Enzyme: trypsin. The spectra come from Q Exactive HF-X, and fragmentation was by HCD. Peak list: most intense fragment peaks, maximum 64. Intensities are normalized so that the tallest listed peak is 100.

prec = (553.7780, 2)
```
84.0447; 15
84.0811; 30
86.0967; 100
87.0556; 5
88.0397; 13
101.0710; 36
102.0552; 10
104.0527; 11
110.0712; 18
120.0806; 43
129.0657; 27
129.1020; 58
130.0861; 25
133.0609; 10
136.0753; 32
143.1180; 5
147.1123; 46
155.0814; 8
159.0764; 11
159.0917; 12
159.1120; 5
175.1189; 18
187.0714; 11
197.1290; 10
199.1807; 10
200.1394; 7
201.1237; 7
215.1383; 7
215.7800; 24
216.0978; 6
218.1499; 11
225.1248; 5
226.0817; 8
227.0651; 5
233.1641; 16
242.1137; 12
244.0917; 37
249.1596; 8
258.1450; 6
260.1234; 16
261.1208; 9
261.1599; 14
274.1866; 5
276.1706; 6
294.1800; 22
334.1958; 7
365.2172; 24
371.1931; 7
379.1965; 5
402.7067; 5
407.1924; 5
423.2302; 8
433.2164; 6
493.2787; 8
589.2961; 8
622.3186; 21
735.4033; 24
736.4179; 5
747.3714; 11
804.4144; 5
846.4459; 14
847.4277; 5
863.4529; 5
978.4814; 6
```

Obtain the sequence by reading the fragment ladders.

Precursor: m/z 553.7780; charge: 2+; neutral mass: 1105.541 Da.

y series from the C-terminal end, starting value H2O + H+ (19.018):
y1 147.1123: +128.0945 = K
y2 218.1499: +71.0376 = A
y3 365.2172: +147.0673 = F
y4 493.2787: +128.0615 = Q
y5 622.3186: +129.0399 = E
y6 735.4033: +113.0847 = L/I
y7 863.4529: +128.0496 = Q
y8 978.4814: +115.0285 = D
The gap from the last y ion to the whole peptide (MH+) is 128.07, which corresponds to possibly Q, or A + G

With a proton (1.007) as the starting point, the b ladder from the N-terminus reads:
b? 129.0657: +128.0584 = possibly Q, or A + G
b? 244.0917: +115.0260 = D

So far the sequence reads [128.0584]DQLEQFAK, with masses in place of the unread parts. L stands for leucine or isoleucine, which have the same mass.

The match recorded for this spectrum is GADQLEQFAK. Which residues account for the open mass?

128.0584: GA, 128.059 by calculation
Peptide mass: 1105.540 Da (calculated).

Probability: 0.99
Annotated peaks:
* 147.1123 = y1
* 218.1499 = y2
* 365.2172 = y3
* 493.2787 = y4
* 622.3186 = y5
* 735.4033 = y6
* 863.4529 = y7
* 978.4814 = y8
* 129.0657 = b2
* 244.0917 = b3
* 129.1020 = y1-H2O
* 130.0861 = y1-NH3
* 200.1394 = y2-H2O
* 201.1237 = y2-NH3
* 423.2302 = y7-H2O^2
* 226.0817 = b3-H2O
* 101.0710 = a2
* 216.0978 = a3
* 159.0764 = int(AD-CO)
* 187.0714 = int(AD)
* 371.1931 = int(QLE)
* 84.0447 = E-H2O immonium
* 84.0811 = K-NH3 immonium
* 86.0967 = L/I immonium
* 88.0397 = D immonium
* 102.0552 = E immonium
* 120.0806 = F immonium